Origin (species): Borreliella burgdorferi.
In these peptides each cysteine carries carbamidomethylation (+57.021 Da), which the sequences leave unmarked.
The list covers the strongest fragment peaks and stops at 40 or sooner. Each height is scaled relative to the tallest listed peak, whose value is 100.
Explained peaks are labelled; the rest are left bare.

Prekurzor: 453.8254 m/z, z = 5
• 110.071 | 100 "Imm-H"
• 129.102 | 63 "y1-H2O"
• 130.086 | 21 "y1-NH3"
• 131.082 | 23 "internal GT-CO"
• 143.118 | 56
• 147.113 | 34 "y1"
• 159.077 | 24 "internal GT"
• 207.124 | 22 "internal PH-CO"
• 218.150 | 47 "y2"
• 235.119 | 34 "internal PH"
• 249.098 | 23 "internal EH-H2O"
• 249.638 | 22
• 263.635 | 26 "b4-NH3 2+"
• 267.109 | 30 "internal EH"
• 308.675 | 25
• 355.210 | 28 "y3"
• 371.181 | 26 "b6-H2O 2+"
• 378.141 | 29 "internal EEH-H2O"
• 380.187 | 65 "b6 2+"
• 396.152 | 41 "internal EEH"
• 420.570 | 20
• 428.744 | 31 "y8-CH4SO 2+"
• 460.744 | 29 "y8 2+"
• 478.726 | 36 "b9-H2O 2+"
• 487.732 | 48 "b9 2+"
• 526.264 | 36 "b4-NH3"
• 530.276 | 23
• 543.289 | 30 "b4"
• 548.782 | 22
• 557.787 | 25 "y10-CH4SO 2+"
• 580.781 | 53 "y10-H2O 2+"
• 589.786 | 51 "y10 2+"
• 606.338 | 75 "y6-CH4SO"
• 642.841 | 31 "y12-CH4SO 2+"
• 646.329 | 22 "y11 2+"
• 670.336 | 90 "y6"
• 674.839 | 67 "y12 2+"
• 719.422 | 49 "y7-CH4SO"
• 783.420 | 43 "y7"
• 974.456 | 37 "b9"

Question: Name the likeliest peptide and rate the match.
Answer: KREETN(+0.98)GTGIEEHIAM(+15.99)PHAK
Confidence: confident, 99%

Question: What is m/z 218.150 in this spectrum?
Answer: The peak at m/z 218.150 is the ion y2, which here means the last 2 residues (AK), charge 1+.

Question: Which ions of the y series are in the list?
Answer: y1, y2, y3, y6, y7, y8, y10, y11 and y12.

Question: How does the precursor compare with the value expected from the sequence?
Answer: Calculated m/z 453.8244 implies an error of +2.2 ppm.